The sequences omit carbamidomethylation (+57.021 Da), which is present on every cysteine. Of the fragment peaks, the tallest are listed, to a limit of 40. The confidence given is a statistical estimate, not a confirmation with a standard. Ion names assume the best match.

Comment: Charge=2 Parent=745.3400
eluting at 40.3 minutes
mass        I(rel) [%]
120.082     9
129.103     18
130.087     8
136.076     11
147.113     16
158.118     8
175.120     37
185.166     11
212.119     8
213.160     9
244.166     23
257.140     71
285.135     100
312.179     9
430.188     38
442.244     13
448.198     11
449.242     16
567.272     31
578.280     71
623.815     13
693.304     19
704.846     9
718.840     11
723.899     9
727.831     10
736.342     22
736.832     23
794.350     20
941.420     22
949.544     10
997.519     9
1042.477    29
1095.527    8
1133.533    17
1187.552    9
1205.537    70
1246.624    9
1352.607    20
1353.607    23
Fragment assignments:
| m/z | ion |
|---|---|
| 120.08 | imm. F |
| 136.08 | imm. Y |
| 175.12 | y1 |
| 257.14 | a2 |
| 285.14 | b2 |
| 312.18 | y2 |
| 430.19 | b3-H2O |
| 448.20 | b3 |
| 449.24 | y3 |
| 578.28 | y4 |
| 693.30 | y5 |
| 794.35 | y6 |
| 941.42 | y7 |
| 1042.48 | y8 |
| 1205.54 | y9 |
| 1352.61 | y10 |
| 1353.61 | y10 iso1 |
Peptide call: HFYTFTN[+0.9840]EHHR (probable, 90%)
Elemental formula: C68H88N20O19 | Theoretical neutral mass: 1488.6535 Da | Share of listed intensity explained: 66% | Cleavages seen: 10 of 10 | Protein: Exosome complex exonuclease RRP44 (DIS3, Q9Y2L1) | Organism: Homo sapiens | Residues the ladder does not order: none

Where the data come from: Organism of origin: Homo sapiens. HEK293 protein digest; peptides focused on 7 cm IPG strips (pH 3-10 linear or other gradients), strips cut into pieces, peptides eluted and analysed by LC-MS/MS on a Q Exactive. Recorded for this sample: run type: fraction series; strain: HEK293; material: cells; dose: 250 µg peptide; fraction: 06. enzyme=trypsin. Ion dissociation was performed by HCD.